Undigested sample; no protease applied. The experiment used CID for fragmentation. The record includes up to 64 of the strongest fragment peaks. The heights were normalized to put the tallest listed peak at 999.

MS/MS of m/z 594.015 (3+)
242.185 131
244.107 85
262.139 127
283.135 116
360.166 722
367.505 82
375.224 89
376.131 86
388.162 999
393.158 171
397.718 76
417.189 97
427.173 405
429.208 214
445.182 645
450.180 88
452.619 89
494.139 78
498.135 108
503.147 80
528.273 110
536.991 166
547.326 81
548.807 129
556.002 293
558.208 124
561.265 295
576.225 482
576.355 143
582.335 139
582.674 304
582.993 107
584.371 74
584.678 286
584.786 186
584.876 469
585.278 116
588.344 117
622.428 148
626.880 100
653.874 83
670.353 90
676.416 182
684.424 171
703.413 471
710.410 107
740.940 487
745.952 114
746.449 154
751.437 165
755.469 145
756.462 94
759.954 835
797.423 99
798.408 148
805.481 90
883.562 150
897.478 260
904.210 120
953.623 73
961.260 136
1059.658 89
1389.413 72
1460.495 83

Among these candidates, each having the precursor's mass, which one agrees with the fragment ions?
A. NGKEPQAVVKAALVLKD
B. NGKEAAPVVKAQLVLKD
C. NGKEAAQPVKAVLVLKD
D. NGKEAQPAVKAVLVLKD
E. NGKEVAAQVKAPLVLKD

Answer: E
How many b and y ions match? 8 for A, 8 for B, 8 for C, 8 for D and 17 for E.

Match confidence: almost certain, 99%
Peak annotations: 262.139 y2, 283.135 b3-NH3, 375.224 y3, 429.208 b4, 528.273 b5, 536.991 y15+++, 547.326 y10-NH3++, 548.807 b11++, 556.002 y16+++, 588.344 prec-NH3+++, 626.880 y12++, 653.874 b13++, 670.353 b7, 676.416 y13++, 684.424 y6, 703.413 b14++, 740.940 y14++, 751.437 b15-NH3++, 755.469 y7, 759.954 b15++, 798.408 b8, 883.562 y8, 897.478 b9